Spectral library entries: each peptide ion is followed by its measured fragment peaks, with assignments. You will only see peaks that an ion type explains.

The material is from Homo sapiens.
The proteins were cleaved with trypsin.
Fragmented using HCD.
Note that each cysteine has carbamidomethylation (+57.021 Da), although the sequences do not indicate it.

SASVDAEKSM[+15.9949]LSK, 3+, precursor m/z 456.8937
102.054 <7> (immonium E)
129.102 <63> (y1-H2O)
130.086 <10> (y1-NH3)
131.081 <100> (a2)
147.113 <16> (y1)
159.076 <54> (b2)
234.144 <13> (y2)
246.107 <5> (b3)
302.135 <8> (internal-SVD)
455.242 <13> (y8²⁺)
512.752 <33> (y9²⁺)
517.298 <7> (y5-CH4SO)
530.288 <8> (y10-CH4SO²⁺)
562.291 <10> (y10²⁺)
573.808 <10> (y11-CH4SO²⁺)
581.302 <15> (y5)
605.802 <56> (y11²⁺)
632.323 <5> (y12-H2O²⁺)
709.403 <12> (y6)
838.440 <6> (y7)
1024.517 <15> (y9)
Confidence in the match: 0.99

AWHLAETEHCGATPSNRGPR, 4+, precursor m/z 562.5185
159.092 <10> (immonium W)
175.119 <27> (y1)
230.127 <20> (a2)
395.181 <50> (b3)
437.210 <11> (y12³⁺)
437.548 <12> (y12³⁺ M+1)
498.238 <89> (y18⁴⁺)
498.489 <68> (y18⁴⁺ M+1)
506.768 <37> (y10²⁺)
579.301 <8> (b5)
580.602 <39> (y16³⁺)
586.783 <100> (y11²⁺)
618.300 <12> (y17³⁺)
646.804 <9> (y12-NH3²⁺)
655.314 <13> (y12²⁺)
663.982 <26> (y18³⁺)
708.341 <8> (b6)
766.398 <10> (y7-NH3)
770.356 <21> (y14²⁺)
783.422 <9> (y7)
834.879 <33> (y15²⁺)
870.396 <44> (y16²⁺)
920.433 <12> (b8-H2O)
Confidence in the match: 0.99

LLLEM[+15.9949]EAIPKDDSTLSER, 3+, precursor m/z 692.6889
175.116 <13> (y1)
187.144 <4> (internal-TL-CO)
199.180 <67> (a2)
201.087 <5> (internal-EA)
215.139 <12> (internal-TL)
226.155 <10> (internal-PK)
227.175 <37> (b2)
243.134 <9> (internal-LE)
259.074 <14> (internal-EM[+15.9949]-H2O)
277.085 <15> (internal-EM[+15.9949])
314.170 <3> (internal-EAI)
348.122 <18> (internal-M[+15.9949]EA)
388.117 <10> (internal-EM[+15.9949]E-H2O)
390.168 <6> (internal-LEM[+15.9949])
391.196 <4> (y3)
406.129 <4> (internal-EM[+15.9949]E)
461.208 <4> (internal-M[+15.9949]EAI)
477.165 <7> (internal-EM[+15.9949]EA)
504.280 <4> (y4)
519.213 <4> (internal-LEM[+15.9949]E)
525.757 <5> (y9²⁺)
574.283 <25> (y10²⁺)
605.327 <4> (y5)
807.384 <16> (y7)
922.411 <23> (y8)
1050.511 <7> (y9)
1129.553 <4> (y10-H2O)
1130.540 <5> (y10-NH3)
1147.560 <100> (y10)
1260.644 <8> (y11)
1331.693 <4> (y12)
Confidence in the match: 0.99